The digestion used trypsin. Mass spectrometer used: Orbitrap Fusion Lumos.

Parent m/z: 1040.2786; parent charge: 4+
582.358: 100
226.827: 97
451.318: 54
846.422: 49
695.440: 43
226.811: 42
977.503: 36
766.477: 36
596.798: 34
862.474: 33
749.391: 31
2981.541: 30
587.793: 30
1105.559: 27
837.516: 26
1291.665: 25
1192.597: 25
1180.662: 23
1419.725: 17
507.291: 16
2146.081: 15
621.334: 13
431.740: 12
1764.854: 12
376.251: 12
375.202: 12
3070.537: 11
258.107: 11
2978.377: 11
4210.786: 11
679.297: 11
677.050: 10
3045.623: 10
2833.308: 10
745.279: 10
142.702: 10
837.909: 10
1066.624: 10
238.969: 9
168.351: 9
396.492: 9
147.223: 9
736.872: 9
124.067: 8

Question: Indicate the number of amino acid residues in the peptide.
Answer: The peptide is 34 residues long.

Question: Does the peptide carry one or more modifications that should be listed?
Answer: Yes, namely a TMTpro tag on the N-terminus and a TMTpro tag on K34.

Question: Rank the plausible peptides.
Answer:
1. [TMTpro]-AMNQLDQSVQSNAASSEEIAGTAQEINTQAAIMK[TMTpro] - 99%

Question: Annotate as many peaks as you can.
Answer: 451.32 [y1]; 582.36 [y2]; 695.44 [y3]; 766.48 [y4]; 837.52 [y5]; 1066.62 [y7]; 1180.66 [y8]; 376.25 [b1]; 507.29 [b2]; 621.33 [b3]; 749.39 [b4]; 862.47 [b5]; 977.50 [b6]; 1105.56 [b7]; 1192.60 [b8]; 1291.67 [b9]; 1419.73 [b10]; 258.11 [int(QE)]

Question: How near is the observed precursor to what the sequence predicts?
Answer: Calc. m/z 1040.2789, error -0.3 ppm.